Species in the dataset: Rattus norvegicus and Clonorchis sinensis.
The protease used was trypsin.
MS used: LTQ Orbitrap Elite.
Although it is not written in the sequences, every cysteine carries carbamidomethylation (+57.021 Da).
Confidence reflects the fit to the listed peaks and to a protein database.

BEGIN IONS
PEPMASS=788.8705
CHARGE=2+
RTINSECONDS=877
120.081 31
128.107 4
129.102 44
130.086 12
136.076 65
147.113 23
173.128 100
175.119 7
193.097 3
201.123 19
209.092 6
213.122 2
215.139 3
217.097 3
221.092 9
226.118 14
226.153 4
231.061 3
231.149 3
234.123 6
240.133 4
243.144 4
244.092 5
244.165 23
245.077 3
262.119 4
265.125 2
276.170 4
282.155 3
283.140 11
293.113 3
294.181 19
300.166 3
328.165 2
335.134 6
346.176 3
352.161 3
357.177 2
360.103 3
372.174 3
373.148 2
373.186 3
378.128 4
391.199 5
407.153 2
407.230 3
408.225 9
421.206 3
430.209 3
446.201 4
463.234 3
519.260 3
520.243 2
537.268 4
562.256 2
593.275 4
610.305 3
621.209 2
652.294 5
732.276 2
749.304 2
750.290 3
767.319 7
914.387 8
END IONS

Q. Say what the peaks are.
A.
173.128: a2
136.076: Imm-Y
129.102: y1-H2O
120.081: Imm-F
147.113: y1
201.123: b2
294.181: y2
130.086: y1-NH3
408.225: y3
221.092: YG internal
914.387: y7
767.319: y6
335.134: YGN internal
234.123: NF-CO internal
652.294: y5
391.199: y3-NH3
244.092: EN internal
537.268: y4
378.128: FDD internal
243.144: NK internal
276.170: y2-H2O
262.119: NF internal
346.176: b3-H2O
519.260: y4-H2O
360.103: DDE internal
193.097: YG-CO internal
231.061: DD internal
245.077: DE internal
750.290: y6-NH3
421.206: b4
300.166: GNK internal
520.243: y4-NH3
749.304: y6-H2O

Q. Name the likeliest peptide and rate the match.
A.
  SIYGNKFDDENFK, 99%

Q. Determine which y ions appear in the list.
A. y1, y2, y3, y4, y5, y6 and y7.

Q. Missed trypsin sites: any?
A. 1 found, after K6.